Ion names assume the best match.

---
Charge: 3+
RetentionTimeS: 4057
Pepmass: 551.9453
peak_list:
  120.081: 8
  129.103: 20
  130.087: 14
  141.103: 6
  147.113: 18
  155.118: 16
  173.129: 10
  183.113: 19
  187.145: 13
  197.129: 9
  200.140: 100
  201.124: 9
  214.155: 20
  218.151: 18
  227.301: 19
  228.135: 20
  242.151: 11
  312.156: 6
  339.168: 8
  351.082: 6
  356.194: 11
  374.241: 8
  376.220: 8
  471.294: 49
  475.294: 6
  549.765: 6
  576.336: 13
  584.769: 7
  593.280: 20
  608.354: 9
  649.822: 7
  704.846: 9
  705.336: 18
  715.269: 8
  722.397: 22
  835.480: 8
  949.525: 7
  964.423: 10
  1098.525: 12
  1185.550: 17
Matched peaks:
147.11	y1 +K
218.15	y2 +A
374.24	y4 +GV
471.29	y5 +P
608.35	y6 +H
722.40	y7 +N
835.48	y8 +L
949.53	y9 +N
1098.53	y10 +C[Methylthio]
549.77	y10²⁺
1185.55	y11 +S
593.28	y11²⁺
649.82	y12²⁺ +L
228.14	b2 +NL
356.19	b3 +Q
129.10	y1-H2O
130.09	y1-NH3
201.12	y2-NH3
584.77	y11-NH3²⁺
704.85	y13-H2O²⁺
705.34	y13-NH3²⁺
339.17	b3-NH3
200.14	a2
214.16	internal LQ-CO
242.15	internal LQ
351.08	internal SC[Methylthio]N
Candidates, best first:
1. NLQLSC[Methylthio]NLNHPGVAK	99%
Calculated monoisotopic mass: 1652.8127 Da | Precursor mass error: +0.8 ppm | Intensity explained: 75% | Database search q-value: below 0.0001 | Order not fixed by the main ion series: N1-L2, G12-V13

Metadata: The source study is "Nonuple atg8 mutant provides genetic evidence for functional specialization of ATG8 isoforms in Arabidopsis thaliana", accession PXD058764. The sample was sourced from Arabidopsis thaliana. Sample details: strain: Col-0; material: seedlings, 7-day-old; extract: streptavidin pull-down of biotinylated proteins, on-bead trypsin digest. Enzymatic digestion was performed using trypsin. Mass spectrometer: Orbitrap Exploris 480. Fragmentation method: HCD.